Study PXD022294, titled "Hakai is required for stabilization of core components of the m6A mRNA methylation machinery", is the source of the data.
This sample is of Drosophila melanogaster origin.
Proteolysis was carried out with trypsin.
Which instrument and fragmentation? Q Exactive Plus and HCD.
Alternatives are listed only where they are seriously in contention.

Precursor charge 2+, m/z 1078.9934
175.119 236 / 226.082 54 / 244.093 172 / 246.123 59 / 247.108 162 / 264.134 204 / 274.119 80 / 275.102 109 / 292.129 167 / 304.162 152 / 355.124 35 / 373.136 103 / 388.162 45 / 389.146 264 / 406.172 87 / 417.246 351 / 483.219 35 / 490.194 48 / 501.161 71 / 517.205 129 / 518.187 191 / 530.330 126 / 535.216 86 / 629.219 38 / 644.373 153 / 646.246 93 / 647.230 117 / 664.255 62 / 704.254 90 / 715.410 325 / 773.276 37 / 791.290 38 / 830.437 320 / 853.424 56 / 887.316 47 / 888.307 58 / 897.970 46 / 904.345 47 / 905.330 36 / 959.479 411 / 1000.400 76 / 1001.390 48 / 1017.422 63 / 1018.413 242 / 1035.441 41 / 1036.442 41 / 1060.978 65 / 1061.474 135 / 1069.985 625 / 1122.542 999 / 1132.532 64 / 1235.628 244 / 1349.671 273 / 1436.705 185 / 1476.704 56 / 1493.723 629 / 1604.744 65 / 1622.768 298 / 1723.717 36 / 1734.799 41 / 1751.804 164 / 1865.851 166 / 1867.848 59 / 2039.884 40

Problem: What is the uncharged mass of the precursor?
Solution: The expression (m/z − 1.00728) × 2 evaluates to 2155.972 Da.

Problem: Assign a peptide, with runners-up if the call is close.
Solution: QYNEEGSNIYEDANILER
Certainty: 99%

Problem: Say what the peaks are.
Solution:
175.119 y1
226.082 NE-H2O internal
244.093 NE internal
264.134 a2
274.119 b2-H2O
275.102 b2-NH3
292.129 b2
304.162 y2
355.124 NEE-H2O internal
373.136 NEE internal
388.162 b3-H2O
389.146 b3-NH3
406.172 b3
417.246 y3
517.205 b4-H2O
518.187 b4-NH3
530.330 y4
535.216 b4
644.373 y5
646.246 b5-H2O
647.230 b5-NH3
664.255 b5
704.254 b6-NH3
715.410 y6
791.290 b7-NH3
830.437 y7
904.345 b8-H2O
905.330 b8-NH3
959.479 y8
1017.422 b9-H2O
1018.413 b9-NH3
1035.441 b9
1036.442 b9 iso1
1069.985 precursor-H2O++
1122.542 y9
1235.628 y10
1349.671 y11
1436.705 y12
1476.704 y13-NH3
1493.723 y13
1604.744 y14-H2O
1622.768 y14
1723.717 b15-NH3
1751.804 y15
1865.851 y16

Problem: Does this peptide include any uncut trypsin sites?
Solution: No.